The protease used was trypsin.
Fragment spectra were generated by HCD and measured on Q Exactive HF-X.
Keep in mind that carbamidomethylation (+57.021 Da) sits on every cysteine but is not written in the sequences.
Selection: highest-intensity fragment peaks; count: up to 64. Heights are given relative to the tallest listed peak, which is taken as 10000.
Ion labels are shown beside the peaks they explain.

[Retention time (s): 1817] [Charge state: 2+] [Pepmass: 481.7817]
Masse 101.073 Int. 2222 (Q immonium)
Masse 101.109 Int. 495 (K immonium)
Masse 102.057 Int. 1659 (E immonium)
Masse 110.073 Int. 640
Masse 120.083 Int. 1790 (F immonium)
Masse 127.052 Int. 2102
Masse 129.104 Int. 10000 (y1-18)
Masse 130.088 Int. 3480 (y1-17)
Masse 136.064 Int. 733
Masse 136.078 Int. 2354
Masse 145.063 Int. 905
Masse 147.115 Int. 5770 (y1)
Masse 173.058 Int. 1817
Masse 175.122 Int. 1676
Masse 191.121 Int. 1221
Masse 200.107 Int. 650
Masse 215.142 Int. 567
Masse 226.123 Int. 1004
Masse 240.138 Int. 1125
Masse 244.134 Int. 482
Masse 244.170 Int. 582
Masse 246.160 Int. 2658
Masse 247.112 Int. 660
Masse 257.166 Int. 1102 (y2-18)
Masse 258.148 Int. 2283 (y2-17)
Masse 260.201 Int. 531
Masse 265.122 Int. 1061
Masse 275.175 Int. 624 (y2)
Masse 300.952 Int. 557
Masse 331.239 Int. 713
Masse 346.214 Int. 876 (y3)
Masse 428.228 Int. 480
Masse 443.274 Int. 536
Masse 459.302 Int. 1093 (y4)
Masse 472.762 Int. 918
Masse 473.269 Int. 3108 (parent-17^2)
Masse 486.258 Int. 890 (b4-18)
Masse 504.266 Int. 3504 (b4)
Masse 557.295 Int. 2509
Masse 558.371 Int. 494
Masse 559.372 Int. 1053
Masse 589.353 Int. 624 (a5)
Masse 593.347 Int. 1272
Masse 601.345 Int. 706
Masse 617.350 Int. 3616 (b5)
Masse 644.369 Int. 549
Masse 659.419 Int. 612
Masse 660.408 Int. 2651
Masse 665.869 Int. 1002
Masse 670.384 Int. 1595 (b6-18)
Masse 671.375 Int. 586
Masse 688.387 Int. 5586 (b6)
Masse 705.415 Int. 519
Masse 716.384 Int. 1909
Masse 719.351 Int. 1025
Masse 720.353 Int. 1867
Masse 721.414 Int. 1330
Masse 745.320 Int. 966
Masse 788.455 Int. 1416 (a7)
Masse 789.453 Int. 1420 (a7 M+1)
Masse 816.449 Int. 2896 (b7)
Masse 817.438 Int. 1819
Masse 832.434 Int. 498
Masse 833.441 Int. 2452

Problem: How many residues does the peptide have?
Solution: 8 residues.

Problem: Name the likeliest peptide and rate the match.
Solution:
1. RAFEIAQK, 95%

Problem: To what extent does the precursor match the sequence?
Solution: A theoretical m/z of 481.7745 puts the error at +14.9 ppm.

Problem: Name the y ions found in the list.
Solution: y1, y2, y3 and y4.